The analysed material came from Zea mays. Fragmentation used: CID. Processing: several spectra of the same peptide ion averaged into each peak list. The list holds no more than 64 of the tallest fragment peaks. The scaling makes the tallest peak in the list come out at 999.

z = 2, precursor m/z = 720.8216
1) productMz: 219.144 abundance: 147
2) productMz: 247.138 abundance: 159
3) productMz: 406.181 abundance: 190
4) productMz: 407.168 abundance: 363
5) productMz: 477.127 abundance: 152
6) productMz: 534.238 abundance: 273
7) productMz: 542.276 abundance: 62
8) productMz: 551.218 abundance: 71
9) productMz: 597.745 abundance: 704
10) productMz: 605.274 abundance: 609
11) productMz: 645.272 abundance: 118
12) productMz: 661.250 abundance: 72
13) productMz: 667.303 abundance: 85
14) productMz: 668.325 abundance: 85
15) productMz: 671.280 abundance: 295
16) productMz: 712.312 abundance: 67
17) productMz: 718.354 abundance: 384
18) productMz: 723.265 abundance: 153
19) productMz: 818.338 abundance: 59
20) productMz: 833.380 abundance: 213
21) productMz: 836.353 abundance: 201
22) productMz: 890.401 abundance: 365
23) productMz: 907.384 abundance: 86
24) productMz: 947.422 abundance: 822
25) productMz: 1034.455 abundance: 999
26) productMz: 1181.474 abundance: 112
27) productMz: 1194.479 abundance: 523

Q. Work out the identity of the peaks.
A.
406.181  y3 +C[+57.0215]AR
534.238  y4 +Q
605.274  y5 +A
718.354  y6 +I
833.380  y7 +D
890.401  y8 +G
947.422  y9 +G
1034.455  y10 +S
1194.479  y11 +C[+57.0215]
597.745  y11(2+)
671.280  y12(2+) +F
247.138  b2 +VF
407.168  b3 +C[+57.0215]
551.218  b5 +SG
723.265  b7 +GD
836.353  b8 +I
907.384  b9 +A
818.338  b8-H2O
219.144  a2

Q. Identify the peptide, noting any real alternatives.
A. VFC[+57.0215]SGGDIAQC[+57.0215]AR
Assignment confidence: 99%